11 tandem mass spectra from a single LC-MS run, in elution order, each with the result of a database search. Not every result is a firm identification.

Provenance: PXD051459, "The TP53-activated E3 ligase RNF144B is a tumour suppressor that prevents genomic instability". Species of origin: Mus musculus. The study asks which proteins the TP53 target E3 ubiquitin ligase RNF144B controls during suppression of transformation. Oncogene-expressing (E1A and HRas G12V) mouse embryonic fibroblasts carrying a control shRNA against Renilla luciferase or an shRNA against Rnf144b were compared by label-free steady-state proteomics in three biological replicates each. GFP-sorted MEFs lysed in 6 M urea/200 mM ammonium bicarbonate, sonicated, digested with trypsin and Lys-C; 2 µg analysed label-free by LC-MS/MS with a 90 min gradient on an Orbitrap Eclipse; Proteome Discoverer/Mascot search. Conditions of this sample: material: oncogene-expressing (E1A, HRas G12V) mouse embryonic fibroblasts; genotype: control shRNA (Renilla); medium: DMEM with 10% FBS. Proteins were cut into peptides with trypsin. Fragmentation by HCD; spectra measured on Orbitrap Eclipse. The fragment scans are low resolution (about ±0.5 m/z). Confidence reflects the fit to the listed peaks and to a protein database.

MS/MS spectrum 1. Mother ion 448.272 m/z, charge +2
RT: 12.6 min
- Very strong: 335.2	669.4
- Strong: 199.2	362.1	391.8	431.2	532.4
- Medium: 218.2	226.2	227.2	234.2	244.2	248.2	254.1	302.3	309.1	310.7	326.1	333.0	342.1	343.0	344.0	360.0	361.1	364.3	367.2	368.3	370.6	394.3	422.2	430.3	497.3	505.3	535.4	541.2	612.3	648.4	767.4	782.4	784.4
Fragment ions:
199.2: a2
227.2: b2
248.2: y2
335.2: y6^2
364.3: b3
391.8: y7^2
532.4: y5
535.4: b5
648.4: b6
669.4: y6
782.4: y7
Candidate peptides: {"LLHGNITK": "98%"}
Theoretical neutral mass: 894.5287 Da
Protein match: Insulin-degrading enzyme (Ide, Q9JHR7)
Stretches of unproven order: G4-N5, T7-K8

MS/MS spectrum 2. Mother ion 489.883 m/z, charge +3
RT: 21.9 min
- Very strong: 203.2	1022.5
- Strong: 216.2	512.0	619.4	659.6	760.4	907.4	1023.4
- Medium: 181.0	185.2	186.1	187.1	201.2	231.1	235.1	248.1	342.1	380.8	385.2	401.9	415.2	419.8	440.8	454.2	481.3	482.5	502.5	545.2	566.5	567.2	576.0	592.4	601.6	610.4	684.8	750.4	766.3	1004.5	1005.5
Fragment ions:
203.2: a2
231.1: b2
248.1: y2
380.8: y6^2
385.2: y3
454.2: y7^2
512.0: y8^2
545.2: y4
576.0: y9^2
619.4: y10^2
684.8: y11^2
760.4: y6
907.4: y7
1004.5: y8-H2O
1005.5: y8-H2O 13C
1022.5: y8
1023.4: y8 13C
Candidate peptides: {"VMSQN(deam)FTNC(cam)HTK": "98%"}
Theoretical neutral mass: 1466.6282 Da
Protein match: Ras GTPase-activating protein-binding protein 1 (G3bp1, P97855)
Stretches of unproven order: T7-N8, T11-K12

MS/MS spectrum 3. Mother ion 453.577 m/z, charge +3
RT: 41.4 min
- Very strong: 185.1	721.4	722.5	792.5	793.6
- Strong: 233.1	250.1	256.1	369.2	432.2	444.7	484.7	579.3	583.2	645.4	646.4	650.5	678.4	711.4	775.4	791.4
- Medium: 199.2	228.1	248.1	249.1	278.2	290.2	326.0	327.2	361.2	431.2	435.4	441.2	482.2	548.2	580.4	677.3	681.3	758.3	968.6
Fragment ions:
185.1: y3^2
250.1: a2
278.2: b2
361.2: y10^3
369.2: y3
441.2: y8^2
482.2: y4
484.7: y9^2
583.2: y5
711.4: y6
758.3: b7-H2O
968.6: y9
Candidate peptides: {"NYISGIQTIGHR": "99%"}
Theoretical neutral mass: 1357.7102 Da
Protein match: Splicing factor 3B subunit 3 (Sf3b3, Q921M3)
Stretches of unproven order: N1-Y2, G5-I6, G10-R12

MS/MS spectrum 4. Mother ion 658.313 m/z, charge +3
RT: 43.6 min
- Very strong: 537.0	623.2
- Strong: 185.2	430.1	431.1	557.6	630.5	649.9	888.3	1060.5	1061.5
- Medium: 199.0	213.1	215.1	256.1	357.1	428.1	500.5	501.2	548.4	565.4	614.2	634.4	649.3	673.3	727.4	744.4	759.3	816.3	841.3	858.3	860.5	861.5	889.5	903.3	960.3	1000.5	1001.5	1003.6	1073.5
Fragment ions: none
Candidate peptides: unassigned

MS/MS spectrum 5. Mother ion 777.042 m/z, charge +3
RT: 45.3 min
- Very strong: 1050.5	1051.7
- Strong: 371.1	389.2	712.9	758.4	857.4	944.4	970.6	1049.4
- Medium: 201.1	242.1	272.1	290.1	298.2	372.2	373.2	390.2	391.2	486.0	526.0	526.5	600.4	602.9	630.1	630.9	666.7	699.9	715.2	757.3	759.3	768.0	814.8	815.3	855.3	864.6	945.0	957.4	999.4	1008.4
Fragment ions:
201.1: b2
486.0: y10^2
526.5: y11-H2O^2
600.4: y6
699.9: y14^2
757.3: y15^2
758.4: y8
759.3: y8 13C
814.8: y16^2
855.3: y17-H2O^2
857.4: y9
864.6: y17^2
944.4: y18^2
970.6: y10
999.4: y19-H2O^2
1008.4: y19^2
Candidate peptides: {"EAIQC(cam)VDN(deam)NQSVLVSAHTSAGK": "75%", "EAIQC(cam)VDNN(deam)QSVLVSAHTSAGK": "15%"}

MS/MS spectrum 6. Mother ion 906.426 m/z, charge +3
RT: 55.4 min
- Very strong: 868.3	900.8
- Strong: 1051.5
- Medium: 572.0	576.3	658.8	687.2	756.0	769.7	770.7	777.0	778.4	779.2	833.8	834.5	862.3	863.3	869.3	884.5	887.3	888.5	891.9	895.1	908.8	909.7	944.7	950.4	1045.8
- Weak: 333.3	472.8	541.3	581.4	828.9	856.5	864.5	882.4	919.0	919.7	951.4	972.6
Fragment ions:
333.3: y3
472.8: b8^2
576.3: y5
658.8: y12^2
687.2: y13^2
769.7: b14^2
833.8: b15^2
868.3: y24^3
884.5: b16^2
887.3: y17^2
900.8: precursor-H2O^3
919.0: b17-H2O^2
950.4: y9
951.4: y9 13C
972.6: y19^2
1051.5: y10
Candidate peptides: {"N(deam)NRQPYAVSELAGHQTSAESWGTGR": "20%", "NN(deam)RQPYAVSELAGHQTSAESWGTGR": "20%"}

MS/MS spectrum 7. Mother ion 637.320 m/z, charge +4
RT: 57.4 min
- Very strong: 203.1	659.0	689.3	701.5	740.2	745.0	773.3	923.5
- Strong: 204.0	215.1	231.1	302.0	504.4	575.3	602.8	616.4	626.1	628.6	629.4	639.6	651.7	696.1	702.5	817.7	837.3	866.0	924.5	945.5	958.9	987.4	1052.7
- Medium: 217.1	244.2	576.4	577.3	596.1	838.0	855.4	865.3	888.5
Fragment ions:
203.1: a2
215.1: y2-NH3
231.1: b2
616.4: y17^3
659.0: y19^3
773.3: b15^2
837.3: y15^2
855.4: b9-H2O
866.0: y16^2
888.5: y8
923.5: y17^2
958.9: y18^2
987.4: y19^2
Candidate peptides: {"MVVNEGADGGQ(deam)SVYHIHLHVLGGR": "30%"}

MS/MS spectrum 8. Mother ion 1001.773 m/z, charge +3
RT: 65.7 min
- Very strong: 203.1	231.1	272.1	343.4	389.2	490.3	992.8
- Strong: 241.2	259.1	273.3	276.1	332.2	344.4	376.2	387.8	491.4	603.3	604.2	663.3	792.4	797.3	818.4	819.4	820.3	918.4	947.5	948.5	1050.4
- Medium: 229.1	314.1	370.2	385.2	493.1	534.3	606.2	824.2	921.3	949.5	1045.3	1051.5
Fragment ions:
203.1: a2
231.1: b2
276.1: y2
314.1: b3-H2O
332.2: b3
534.3: y4
663.3: y5
792.4: y6
921.3: y7
1045.3: y16^2
1050.4: y8
Candidate peptides: {"MVTLQLLNHQEEEEEEEEEEEEEK picked at isotope +1": "90%"}
Theoretical neutral mass: 3001.2870 Da
Protein match: FK506-binding protein 15 (Fkbp15, Q6P9Q6)
Stretches of unproven order: M1-V2, L4-N8, H9-E16, E23-K24

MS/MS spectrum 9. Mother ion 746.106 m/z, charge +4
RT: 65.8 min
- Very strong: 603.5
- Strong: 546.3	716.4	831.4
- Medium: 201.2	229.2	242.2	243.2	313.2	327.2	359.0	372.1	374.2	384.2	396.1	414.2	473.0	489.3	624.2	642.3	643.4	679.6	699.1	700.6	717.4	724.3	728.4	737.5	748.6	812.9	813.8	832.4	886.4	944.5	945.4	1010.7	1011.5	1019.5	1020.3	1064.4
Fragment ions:
242.2: b2
313.2: b3
374.2: y4
384.2: b4
473.0: y10^2
489.3: y5
546.3: y6
603.5: y7
679.6: y15^2
716.4: y8
717.4: y8 13C
748.6: b15^2
812.9: b16^2
831.4: y9
832.4: y9 13C
944.5: y10
1010.7: b21-H2O^2
Candidate peptides: {"LQAALDNEAGGRPAMEPGN(deam)GSLDLGGDAAGR": "40%"}

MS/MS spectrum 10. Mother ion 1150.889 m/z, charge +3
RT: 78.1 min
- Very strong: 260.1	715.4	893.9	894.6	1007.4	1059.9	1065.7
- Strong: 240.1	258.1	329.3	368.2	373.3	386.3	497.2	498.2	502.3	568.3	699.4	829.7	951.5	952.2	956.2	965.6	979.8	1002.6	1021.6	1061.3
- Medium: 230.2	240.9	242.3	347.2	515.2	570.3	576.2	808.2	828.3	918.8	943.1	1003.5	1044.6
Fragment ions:
230.2: a2
240.1: b2-H2O
242.3: y2-H2O
258.1: b2
260.1: y2
368.2: b3-H2O
373.3: y3
386.3: b3
497.2: b4-H2O
502.3: y4
515.2: b4
568.3: b5-H2O
699.4: b6
715.4: y12^2
828.3: b7
829.7: y14^2 or y21^3
893.9: y15^2
951.5: y16^2
965.6: b8
979.8: y25^3
1002.6: b17-H2O^2
Candidate peptides: {"EQQEAIEHIDEVQN(deam)EIDRLNEQASEEILK": "65%", "EQQEAIEHIDEVQNEIDRLN(deam)EQASEEILK": "15%"}

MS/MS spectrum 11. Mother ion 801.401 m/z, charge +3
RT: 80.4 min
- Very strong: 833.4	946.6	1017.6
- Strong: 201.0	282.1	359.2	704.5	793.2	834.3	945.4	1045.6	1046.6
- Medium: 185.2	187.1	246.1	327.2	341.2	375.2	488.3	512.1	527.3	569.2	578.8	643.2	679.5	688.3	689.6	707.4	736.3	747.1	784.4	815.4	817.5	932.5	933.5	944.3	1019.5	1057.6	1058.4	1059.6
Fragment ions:
578.8: b9^2
679.5: b11^2
736.3: b12^2
815.4: y7-H2O
833.4: y7
834.3: y7 13C
932.5: y8
1045.6: y9
1057.6: b8
Candidate peptides: {"WRVENQEN(deam)VSNLVIDDTELK": "30%", "WRVEN(deam)QENVSNLVIDDTELK": "25%"}